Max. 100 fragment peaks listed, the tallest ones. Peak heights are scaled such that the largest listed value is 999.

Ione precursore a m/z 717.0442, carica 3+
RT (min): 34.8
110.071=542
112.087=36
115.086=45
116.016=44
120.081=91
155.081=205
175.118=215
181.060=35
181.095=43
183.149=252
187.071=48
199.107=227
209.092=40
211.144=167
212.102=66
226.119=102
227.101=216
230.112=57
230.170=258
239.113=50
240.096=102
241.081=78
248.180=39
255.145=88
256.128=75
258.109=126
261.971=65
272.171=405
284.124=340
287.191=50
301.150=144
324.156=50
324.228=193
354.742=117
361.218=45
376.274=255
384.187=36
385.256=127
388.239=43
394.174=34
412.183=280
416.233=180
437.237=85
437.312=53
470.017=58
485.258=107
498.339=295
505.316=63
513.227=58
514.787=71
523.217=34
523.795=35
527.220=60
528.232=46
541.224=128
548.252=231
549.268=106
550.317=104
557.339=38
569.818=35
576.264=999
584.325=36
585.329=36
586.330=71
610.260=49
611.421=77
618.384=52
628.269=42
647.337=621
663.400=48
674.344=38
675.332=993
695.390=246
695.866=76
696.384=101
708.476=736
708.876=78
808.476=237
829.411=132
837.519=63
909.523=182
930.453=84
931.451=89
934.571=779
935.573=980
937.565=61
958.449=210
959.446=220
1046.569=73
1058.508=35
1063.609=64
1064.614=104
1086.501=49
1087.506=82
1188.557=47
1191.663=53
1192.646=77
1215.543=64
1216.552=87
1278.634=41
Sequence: (+229.16)-GEC(+57.02)VPGEQEPEPILIPR
Certainty: 0.99
Formula: C91[13C]4H154N23[15N]O30S
Precursor error: +0.9 ppm
Matched intensity: 54%
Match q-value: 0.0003
Source protein: Protein AMBP (AMBP, P02760)
Organism: Homo sapiens
Precursor neutral mass: 2148.111 Da
Order taken from the database: P5-G6
Labelled peaks:
175.12 → y(1)+ +R
272.17 → y(2)+ +P
385.26 → y(3)+ +I
498.34 → y(4)+ +L
611.42 → y(5)+ +I
708.48 → y(6)+ +P
354.74 → y(6)++
837.52 → y(7)+ +E
934.57 → y(8)+ +P
1063.61 → y(9)+ +E
1191.66 → y(10)+ +Q
287.19 → b(1)+ +(+229.16)-G
416.23 → b(2)+ +E
576.26 → b(3)+ +C(+57.02)
675.33 → b(4)+ +V
829.41 → b(6)+ +PG
958.45 → b(7)+ +E
1086.50 → b(8)+ +Q
1215.54 → b(9)+ +E
255.15 → y(2)-NH3+
523.80 → y(9)-NH3++
388.24 → a(2)+
647.34 → a(4)+
930.45 → a(7)+
1058.51 → a(8)+
284.12 → internal PGE
324.16 → internal PEP
324.23 → internal PIL
412.18 → internal PGEQ
437.24 → internal PEPI
437.31 → internal PILI
541.22 → internal PGEQE
112.09 → immonium R-NH3
230.17 → whole tag
931.45 → a(7)+ M+1
959.45 → b(7)+ M+1
1216.55 → b(9)+ M+1

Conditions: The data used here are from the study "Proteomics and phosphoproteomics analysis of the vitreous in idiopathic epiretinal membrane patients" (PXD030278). The sample originates from Homo sapiens. Sample conditions: material: vitreous humor. Proteolysis was carried out with trypsin. Fragmentation was carried out by HCD, with Orbitrap Exploris 480 as the instrument.